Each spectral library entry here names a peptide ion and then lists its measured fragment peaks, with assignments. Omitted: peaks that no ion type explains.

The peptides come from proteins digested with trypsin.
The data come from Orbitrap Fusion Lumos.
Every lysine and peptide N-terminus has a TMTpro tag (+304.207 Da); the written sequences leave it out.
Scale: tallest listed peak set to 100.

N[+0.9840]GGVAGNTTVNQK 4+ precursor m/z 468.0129
(255.108; 5) <internal GNT-H2O>, (273.118; 3) <internal GNT>, (305.214; 12) <whole tag>, (347.214; 2) <y3++>, (420.240; 15) <b1>,
(451.320; 45) <y1>, (477.263; 10) <b2>, (506.288; 6) <a3>, (534.284; 100) <b3>, (562.349; 7) <y2-NH3>,
(579.377; 13) <y2>, (605.358; 15) <a4>, (633.352; 38) <b4>, (659.369; 3) <y10-H2O++>, (676.391; 8) <y3-NH3>,
(693.420; 20) <y3>, (704.390; 11) <b5>, (761.404; 6) <b6>, (893.533; 2) <y5>
ID confidence: 99%